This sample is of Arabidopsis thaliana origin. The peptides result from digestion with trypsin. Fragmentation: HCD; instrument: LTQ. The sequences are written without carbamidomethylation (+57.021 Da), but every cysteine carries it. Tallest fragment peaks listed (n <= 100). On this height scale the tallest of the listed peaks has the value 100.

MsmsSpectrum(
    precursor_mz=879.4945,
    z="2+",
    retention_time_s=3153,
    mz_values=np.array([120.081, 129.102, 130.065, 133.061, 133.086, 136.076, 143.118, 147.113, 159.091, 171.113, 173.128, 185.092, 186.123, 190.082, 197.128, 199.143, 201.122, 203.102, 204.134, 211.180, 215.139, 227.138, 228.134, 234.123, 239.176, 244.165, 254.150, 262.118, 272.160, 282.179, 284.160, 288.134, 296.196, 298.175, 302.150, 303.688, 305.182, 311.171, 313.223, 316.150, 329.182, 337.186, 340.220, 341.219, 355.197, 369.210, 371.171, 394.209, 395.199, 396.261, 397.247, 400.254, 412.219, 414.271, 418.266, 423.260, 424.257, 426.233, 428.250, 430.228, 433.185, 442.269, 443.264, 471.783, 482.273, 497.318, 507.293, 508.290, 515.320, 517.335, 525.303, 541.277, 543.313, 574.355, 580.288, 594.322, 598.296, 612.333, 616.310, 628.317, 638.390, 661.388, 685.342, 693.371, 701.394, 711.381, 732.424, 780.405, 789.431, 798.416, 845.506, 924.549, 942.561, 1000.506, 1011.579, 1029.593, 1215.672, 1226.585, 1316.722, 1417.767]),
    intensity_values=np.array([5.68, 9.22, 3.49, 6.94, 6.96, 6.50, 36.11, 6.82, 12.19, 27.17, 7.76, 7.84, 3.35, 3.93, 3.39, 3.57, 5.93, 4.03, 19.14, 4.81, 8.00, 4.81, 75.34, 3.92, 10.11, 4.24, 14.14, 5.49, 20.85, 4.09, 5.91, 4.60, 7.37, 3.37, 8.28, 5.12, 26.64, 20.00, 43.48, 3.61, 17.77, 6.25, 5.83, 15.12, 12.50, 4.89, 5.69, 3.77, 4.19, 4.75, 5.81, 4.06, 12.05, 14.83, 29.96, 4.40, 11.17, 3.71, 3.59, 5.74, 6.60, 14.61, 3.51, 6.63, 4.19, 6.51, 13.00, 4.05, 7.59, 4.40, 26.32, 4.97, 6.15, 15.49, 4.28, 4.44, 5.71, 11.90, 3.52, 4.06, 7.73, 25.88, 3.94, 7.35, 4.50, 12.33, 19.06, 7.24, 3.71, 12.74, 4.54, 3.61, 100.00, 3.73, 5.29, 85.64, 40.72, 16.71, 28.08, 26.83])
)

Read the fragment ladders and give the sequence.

With a charge of 2+, the precursor at m/z 879.4945 amounts to 1756.974 Da as a neutral molecule.

y ions, from the C-terminus, starting at water plus a proton (19.018):
y1 147.113: +128.095 = K
y2 204.134: +57.021 = G
y3 305.182: +101.048 = T
y4 418.266: +113.084 = L/I
y5 517.335: +99.069 = V
y6 574.355: +57.020 = G
y7 661.388: +87.033 = S
y8 732.424: +71.036 = A
y9 845.506: +113.082 = L/I
y10 942.561: +97.055 = P
y11 1029.593: +87.032 = S
y12 1215.672: +186.079 = W
y13 1316.722: +101.050 = T
y14 1417.767: +101.045 = T
From the last y ion up to MH+: 340.21 = a gap of unknown composition

Reading the b ions from the N-terminus, with a proton (1.007) as the start:
b2 171.113: +170.106 = a gap that fits A + V, or G + L/I (order open)
b3 228.134: +57.021 = G
b4 341.219: +113.085 = L/I
b5 442.269: +101.050 = T
b6 543.313: +101.044 = T

Sequence with mass gaps: [170.106 Da]GLTTWSPLASGVLTGK. Any L could be I.

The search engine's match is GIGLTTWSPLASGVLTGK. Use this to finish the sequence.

- GI: calculated 170.106, observed 170.106
Its calculated mass is 1756.972 Da, and the precursor gives 1756.974.

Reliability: 99%
Ions assigned: 147.113 [y1], 204.134 [y2], 305.182 [y3], 418.266 [y4], 517.335 [y5], 574.355 [y6], 661.388 [y7], 732.424 [y8], 845.506 [y9], 423.260 [y9(2+)], 942.561 [y10], 471.783 [y10(2+)], 1029.593 [y11], 1215.672 [y12], 1316.722 [y13], 1417.767 [y14], 171.113 [b2], 228.134 [b3], 341.219 [b4], 442.269 [b5], 543.313 [b6], 129.102 [y1-18], 186.123 [y2-18], 400.254 [y4-18], 924.549 [y10-18], 1011.579 [y11-18], 424.257 [b5-18], 525.303 [b6-18], 711.381 [b7-18], 798.416 [b8-18], 143.118 [a2], 313.223 [a4], 414.271 [a5], 515.320 [a6], 185.092 [internal SP], 197.128 [internal LT-18], 203.102 [internal TT], 215.139 [internal LT], 254.150 [internal GLT-18], 272.160 [internal GLT], 282.179 [internal PLA], 288.134 [internal TW], 298.175 [internal SPL], 329.182 [internal LASG], 371.171 [internal WSP], 426.233 [internal PLASG], 159.091 [imm. W]